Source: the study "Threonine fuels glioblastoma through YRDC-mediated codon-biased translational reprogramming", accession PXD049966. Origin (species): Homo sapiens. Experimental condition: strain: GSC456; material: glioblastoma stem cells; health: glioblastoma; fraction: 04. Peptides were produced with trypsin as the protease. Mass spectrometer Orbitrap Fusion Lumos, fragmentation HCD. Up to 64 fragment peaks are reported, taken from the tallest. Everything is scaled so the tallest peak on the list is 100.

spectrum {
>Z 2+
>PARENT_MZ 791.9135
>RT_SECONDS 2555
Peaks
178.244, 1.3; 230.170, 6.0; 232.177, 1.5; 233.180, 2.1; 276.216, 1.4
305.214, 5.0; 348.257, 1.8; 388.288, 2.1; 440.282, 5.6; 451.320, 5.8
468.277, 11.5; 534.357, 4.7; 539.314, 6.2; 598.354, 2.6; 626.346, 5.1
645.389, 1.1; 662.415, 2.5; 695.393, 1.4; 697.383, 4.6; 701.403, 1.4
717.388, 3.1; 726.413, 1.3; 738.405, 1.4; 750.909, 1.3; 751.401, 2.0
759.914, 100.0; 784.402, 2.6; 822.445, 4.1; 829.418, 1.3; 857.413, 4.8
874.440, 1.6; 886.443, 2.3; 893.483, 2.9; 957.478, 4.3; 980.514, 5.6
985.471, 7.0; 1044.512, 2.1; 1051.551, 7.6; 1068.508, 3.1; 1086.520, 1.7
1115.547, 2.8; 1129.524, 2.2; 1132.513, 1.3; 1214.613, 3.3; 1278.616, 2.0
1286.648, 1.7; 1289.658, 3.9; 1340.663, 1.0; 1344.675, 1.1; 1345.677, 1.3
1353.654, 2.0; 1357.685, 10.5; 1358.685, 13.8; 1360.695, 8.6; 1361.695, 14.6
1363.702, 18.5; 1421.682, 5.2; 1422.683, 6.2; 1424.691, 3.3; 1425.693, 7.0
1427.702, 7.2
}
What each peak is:
cleaved tag	305.214
a1	440.282
y1	451.320
b1	468.277
y2-CH4SO	534.357
b2	539.314
y2	598.354
b3	626.346
y3-CH4SO	662.415
b4	697.383
y3	726.413
parent-CH4SO²⁺	759.914
y4-CH4SO	822.445
a5	829.418
b5	857.413
y4	886.443
y5-CH4SO	893.483
y5	957.478
y6-CH4SO	980.514
b6	985.471
y6	1044.512
y7-CH4SO	1051.551
b7-CH4SO	1068.508
y7	1115.547
b7	1132.513
Possible peptides: {"[TMTpro]-YASAC[Carbamidomethyl]QM[Oxidation]K[TMTpro]": "99%"}
Mods: a TMTpro tag on the N-terminus, carbamidomethylation on C5, oxidation on M7 and a TMTpro tag on K8; Chemical formula: C55[13C]14H113N13[15N]4O20S2; Calculated monoisotopic mass: 1581.8140 Da; Precursor error: -1.0 ppm; Explained intensity: 58%; Cleavages seen: 7 of 7; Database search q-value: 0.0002; Protein's organism: Homo sapiens; Measured neutral mass: 1581.812 Da